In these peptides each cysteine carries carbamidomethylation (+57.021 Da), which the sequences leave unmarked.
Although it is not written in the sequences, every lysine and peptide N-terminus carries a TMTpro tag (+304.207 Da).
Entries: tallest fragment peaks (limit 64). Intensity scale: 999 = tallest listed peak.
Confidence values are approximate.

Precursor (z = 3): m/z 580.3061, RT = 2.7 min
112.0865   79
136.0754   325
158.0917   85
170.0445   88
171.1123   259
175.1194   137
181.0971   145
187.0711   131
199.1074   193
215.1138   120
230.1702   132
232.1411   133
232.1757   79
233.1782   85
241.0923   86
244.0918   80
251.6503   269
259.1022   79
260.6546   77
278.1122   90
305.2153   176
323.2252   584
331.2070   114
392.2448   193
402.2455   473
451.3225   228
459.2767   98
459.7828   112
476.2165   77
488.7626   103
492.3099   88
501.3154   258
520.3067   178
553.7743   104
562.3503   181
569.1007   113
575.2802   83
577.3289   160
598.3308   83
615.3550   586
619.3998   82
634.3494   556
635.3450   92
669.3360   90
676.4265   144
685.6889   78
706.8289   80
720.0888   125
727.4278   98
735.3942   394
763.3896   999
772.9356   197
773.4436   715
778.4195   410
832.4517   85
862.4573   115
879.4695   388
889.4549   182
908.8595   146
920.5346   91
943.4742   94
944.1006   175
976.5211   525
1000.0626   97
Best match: SQGGEPTYNVAVGR (0.99)
Modifications: only the fixed ones | Intensity explained: 61% | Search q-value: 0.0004 | Taxon: Homo sapiens | Measured neutral mass: 1737.896 Da | Order taken from the database: none
Interpreted peaks:
- immonium R-NH3, 112.09
- immonium Y, 136.08
- y1-NH3, 158.09
- int(VA), 171.11
- y1, 175.12
- int(PT-H2O), 181.10
- int(GE), 187.07
- int(PT), 199.11
- y2-NH3, 215.11
- y2, 232.14
- int(GGE), 244.09
- int(YN), 278.11
- cleaved tag, 305.22
- y3, 331.21
- b1, 392.24
- y4, 402.25
- int(PTYN), 476.22
- y9++, 488.76
- a2, 492.31
- y5, 501.32
- b2, 520.31
- int(PTYNV), 575.28
- b3, 577.33
- y6-NH3, 598.33
- y6, 615.36
- b4, 634.35
- a5, 735.39
- b5, 763.39
- y7, 778.42
- y8, 879.47
- b7-H2O, 943.47
- y9, 976.52

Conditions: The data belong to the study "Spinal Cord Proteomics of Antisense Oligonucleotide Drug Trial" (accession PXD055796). The specimen is from Homo sapiens. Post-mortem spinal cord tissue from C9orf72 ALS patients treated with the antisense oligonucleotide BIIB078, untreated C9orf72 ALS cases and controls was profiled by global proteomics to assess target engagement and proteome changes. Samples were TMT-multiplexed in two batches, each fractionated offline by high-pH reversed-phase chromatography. The sample: run type: fraction series; material: spinal cord tissue; extract: high-pH reversed-phase peptide fraction; fraction: 60. The proteins had been digested by trypsin. Acquired on Orbitrap Astral with HCD.